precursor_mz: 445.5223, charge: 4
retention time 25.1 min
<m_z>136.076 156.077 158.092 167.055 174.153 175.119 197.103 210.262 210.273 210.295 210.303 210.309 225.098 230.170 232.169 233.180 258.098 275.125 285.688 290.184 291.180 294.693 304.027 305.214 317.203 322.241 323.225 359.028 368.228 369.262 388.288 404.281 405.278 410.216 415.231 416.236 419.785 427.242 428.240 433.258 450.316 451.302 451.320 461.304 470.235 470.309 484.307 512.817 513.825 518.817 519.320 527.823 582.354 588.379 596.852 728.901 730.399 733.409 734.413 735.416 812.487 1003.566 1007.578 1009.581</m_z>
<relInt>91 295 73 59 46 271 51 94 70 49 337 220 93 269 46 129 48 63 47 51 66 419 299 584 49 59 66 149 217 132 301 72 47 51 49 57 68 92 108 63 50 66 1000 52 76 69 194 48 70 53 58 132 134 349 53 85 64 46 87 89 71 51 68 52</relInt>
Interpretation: [+304.2071]-K[+304.2071]TESHHK[+304.2071] [99%]
Elemental formula: C60[13C]21H134N16[15N]6O21 | Monoisotopic mass: 1778.0621 Da | Precursor mass error: -1.1 ppm | Intensity explained: 36% | Backbone bonds with an ion: 6 of 6 | Residues whose order the peaks leave open: none
Peak annotations: 451.320 = y1 | 305.214 = whole tag | 294.693 = y2++ | 588.379 = y2 | 484.307 = b3++ | 369.262 = b1++ | 527.823 = b4++ | 419.785 = b2++ | 519.320 = b4-H2O++ iso1 | 518.817 = b4-H2O++

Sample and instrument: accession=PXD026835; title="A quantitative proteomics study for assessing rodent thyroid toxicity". The sample material stems from Rattus norvegicus. Male Wistar rats were fed the direct thyroid toxicant propylthiouracil or the indirect toxicant phenytoin at two doses for 2 or 4 weeks, or 4 weeks plus 2 weeks recovery, with vehicle-diet controls, to study thyroid toxicity by multi-omics. Liver and thyroid proteomes were measured in TMTpro 16-plex mixes, each combining treatment groups, controls and a pooled reference. The runs here are the two fractions of one liver TMT mix. Experimental condition: strain: Wistar (RjHan:WI), male; material: liver; fraction: 2. The protease here was trypsin. MS instrument: Q Exactive HF | fragmentation: HCD.